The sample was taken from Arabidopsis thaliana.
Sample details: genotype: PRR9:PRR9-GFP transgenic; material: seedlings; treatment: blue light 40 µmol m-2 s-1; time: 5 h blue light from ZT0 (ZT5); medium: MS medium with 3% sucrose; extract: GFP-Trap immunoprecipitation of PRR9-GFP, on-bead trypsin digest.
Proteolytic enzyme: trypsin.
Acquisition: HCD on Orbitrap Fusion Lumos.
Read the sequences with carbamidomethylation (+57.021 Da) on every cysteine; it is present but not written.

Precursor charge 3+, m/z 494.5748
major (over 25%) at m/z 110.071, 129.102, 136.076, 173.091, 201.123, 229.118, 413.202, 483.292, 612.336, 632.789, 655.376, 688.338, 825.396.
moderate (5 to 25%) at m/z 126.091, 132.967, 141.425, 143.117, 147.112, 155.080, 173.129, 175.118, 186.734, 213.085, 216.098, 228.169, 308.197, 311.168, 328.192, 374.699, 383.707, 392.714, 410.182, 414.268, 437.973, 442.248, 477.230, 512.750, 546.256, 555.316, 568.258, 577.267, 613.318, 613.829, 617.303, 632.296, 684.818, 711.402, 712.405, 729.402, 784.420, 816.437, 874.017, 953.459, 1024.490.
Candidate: LSQEAGAHAAQNER
ID confidence: very high, 99%
Monoisotopic mass: 1480.7019 Da; Precursor error: +0.5 ppm; Cleavages seen: 10 of 13; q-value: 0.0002; Organism: Arabidopsis thaliana; Neutral mass: 1480.703 Da
Peak labels: 175.118 -> y1+ +R, 546.256 -> y4+ +QNE, 617.303 -> y5+ +A, 688.338 -> y6+ +A, 825.396 -> y7+ +H, 413.202 -> y7++, 953.459 -> y9+ +GA, 477.230 -> y9++, 1024.490 -> y10+ +A, 512.750 -> y10++, 577.267 -> y11++ +E, 684.818 -> y13++ +SQ, 201.123 -> b2+ +LS, 568.258 -> y11-H2O++, 632.296 -> y12-H2O++, 632.789 -> y12-NH3++, 311.168 -> b3-H2O+, 173.129 -> a2+, 110.071 -> H immonium